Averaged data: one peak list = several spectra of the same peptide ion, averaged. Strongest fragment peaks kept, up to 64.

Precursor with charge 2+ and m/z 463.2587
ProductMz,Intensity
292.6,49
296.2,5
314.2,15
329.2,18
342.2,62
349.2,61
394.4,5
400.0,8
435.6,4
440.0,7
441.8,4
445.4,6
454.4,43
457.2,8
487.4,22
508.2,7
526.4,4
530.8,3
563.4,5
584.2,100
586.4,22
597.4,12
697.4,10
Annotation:
- y6 2+, 292.6
- a3, 314.2
- y3, 329.2
- b3, 342.2
- y7 2+, 349.2
- y4, 400.0
- precursor-H2O 2+, 454.4
- y5, 487.4
- b5-H2O, 508.2
- b5, 526.4
- y6, 584.2
- b6, 597.4
- y7, 697.4
Call: LDIPSAPGR
Estimated confidence: secure, 99%
Also possible: none
Modifications: none | Elemental formula: C40H68N12O13 | Theoretical neutral mass: 924.5029 Da | Intensity explained: 86% | Backbone bonds with an ion: 5 of 8

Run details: Taxonomy: Danio rerio. Method used for fragmentation: CID. The fragment scans are low resolution (about ±0.5 m/z).